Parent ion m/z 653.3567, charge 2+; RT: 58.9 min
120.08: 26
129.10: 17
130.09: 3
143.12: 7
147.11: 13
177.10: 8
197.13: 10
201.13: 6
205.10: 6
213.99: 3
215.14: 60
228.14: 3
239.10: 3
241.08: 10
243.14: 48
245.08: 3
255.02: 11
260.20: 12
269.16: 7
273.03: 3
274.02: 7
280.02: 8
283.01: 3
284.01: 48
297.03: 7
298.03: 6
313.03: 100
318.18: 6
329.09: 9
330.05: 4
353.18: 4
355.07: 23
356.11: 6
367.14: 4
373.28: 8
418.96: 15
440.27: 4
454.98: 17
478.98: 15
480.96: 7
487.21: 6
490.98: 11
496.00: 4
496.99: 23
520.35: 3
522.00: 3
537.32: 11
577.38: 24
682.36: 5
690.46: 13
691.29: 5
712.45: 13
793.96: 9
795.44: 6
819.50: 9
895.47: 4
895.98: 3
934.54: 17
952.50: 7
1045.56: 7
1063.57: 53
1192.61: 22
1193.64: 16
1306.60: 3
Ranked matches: {"IEEDELGFILK": "99%"}
PTMs: none; Calculated monoisotopic mass: 1304.6864 Da; Error: +9.5 ppm; Intensity explained: 41%; Protein match: Parvalbumin alpha (PVALB, P20472); Protein positions: 59-69; Precursor neutral mass: 1304.699 Da; Order taken from the database: none
Fragment ions:
* 215.14 = a2
* 1063.57 = y9
* 243.14 = b2
* 120.08 = immonium F
* 577.38 = y5
* 1192.61 = y10
* 129.10 = y1-H2O
* 934.54 = y8
* 147.11 = y1
* 690.46 = y6
* 260.20 = y2
* 819.50 = y7
* 373.28 = y3
* 1045.56 = y9-H2O
* 318.18 = internal LGF
* 487.21 = b4
* 130.09 = y1-NH3
* 520.35 = y4

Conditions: Biological source: Homo sapiens. These are HCD spectra.